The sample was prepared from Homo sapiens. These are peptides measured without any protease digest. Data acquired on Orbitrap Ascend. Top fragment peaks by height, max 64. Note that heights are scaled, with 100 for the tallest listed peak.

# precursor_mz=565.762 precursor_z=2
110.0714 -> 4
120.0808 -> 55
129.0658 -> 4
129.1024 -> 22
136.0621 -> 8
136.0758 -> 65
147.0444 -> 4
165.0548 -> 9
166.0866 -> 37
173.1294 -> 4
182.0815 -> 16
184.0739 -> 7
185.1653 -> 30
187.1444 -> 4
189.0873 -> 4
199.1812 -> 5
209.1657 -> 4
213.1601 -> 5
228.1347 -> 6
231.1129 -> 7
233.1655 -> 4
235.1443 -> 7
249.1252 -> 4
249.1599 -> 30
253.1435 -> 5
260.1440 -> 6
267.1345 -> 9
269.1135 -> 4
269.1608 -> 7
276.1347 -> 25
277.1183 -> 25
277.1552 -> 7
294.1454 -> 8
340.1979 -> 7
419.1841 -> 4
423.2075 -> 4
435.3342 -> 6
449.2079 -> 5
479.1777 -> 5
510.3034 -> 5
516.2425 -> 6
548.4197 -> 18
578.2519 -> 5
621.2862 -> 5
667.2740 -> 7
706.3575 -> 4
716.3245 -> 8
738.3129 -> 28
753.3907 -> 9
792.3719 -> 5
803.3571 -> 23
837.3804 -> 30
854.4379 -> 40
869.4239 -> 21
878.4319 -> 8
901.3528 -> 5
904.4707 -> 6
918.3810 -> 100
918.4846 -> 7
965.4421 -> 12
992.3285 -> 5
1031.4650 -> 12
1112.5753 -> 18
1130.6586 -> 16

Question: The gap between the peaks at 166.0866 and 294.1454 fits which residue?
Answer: A gap of 128.0588 fits glutamine (Q), residue mass 128.0586.

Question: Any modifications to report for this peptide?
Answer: Negative.

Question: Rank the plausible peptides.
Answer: MKYEDAVQF
Confidence: 0.99

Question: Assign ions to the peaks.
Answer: 166.09 [y1], 294.15 [y2], 260.14 [b2], 423.21 [b3], 667.27 [b5], 738.31 [b6], 837.38 [b7], 965.44 [b8], 276.13 [y2-H2O], 277.12 [y2-NH3], 479.18 [internal YEDA], 120.08 [F immonium], 136.08 [Y immonium]